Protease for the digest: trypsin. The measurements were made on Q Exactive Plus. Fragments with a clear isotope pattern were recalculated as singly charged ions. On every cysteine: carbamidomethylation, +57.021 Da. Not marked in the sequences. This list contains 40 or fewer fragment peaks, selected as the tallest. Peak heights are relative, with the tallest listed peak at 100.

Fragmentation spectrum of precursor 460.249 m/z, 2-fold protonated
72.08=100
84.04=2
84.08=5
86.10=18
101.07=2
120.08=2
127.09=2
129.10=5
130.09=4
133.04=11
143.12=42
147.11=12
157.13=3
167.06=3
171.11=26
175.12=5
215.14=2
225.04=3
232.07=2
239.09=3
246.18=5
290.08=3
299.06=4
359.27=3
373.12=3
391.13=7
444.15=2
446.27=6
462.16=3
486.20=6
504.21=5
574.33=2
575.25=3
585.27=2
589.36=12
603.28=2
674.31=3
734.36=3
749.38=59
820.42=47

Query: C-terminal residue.
K (lysine).

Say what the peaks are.
147.11 y_1+ +K | 246.18 y_2+ +V | 359.27 y_3+ +L | 589.36 y_5+ +ET | 749.38 y_6+ +C | 820.42 y_7+ +A | 171.11 b_2+ +VA | 674.31 b_6+ | 129.10 y_1-H2O+ | 130.09 y_1-NH3+ | 143.12 a_2+ | 215.14 TL internal | 232.07 AC internal | 290.08 CE internal | 373.12 CET-H2O internal | 391.13 CET internal | 462.16 ACET internal | 504.21 CETL internal | 72.08 imm. V | 84.04 imm. E-H2O | 84.08 imm. K-NH3 | 86.10 imm. L/I | 133.04 imm. C(cam)

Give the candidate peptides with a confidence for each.
- VACETLVK (99%)